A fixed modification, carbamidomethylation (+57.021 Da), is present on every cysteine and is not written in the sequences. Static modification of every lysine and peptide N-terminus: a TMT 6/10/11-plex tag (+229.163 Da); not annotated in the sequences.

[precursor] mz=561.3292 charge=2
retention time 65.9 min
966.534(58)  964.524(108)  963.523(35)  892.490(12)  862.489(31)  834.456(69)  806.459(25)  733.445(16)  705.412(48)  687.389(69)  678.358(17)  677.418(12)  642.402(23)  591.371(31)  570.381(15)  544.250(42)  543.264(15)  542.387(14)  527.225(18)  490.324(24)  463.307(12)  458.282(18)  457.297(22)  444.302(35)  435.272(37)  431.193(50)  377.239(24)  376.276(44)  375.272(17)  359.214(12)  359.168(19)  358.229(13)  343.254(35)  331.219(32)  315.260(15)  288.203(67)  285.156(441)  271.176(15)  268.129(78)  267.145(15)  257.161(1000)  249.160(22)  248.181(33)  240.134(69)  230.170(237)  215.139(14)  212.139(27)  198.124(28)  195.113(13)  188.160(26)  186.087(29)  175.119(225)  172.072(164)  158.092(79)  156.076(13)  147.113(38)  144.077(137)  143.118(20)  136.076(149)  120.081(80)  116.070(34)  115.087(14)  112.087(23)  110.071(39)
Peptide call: TLFNELR
Estimated probability: 99%
PTMs: only the fixed ones
Error: -0.4 ppm
Share of listed intensity explained: 24%
Bonds covered: 6 of 6
Protein match: Transmembrane protein 33 (TMEM33, P57088)
Precursor neutral mass: 1120.644 Da
Order not fixed by the main ion series: none
Peak identities:
112.087	R-NH3 immonium
120.081	F immonium
158.092	y1-NH3
175.119	y1
230.170	cleaved tag
271.176	y2-NH3
288.203	y2
331.219	b1
444.302	b2
591.371	b3
677.418	a4
678.358	y5
705.412	b4
806.459	a5
834.456	b5

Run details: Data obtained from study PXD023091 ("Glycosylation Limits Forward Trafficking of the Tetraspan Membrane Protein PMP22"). Species of origin: Homo sapiens. The sample: strain: HEK293; material: cell lysate; treatment: anti-myc co-immunoprecipitation (PMP22 bait); extract: anti-myc immunoprecipitate; method: TMT 6-plex, MudPIT LC-MS/MS. The sample was digested using trypsin. Fragmented by HCD.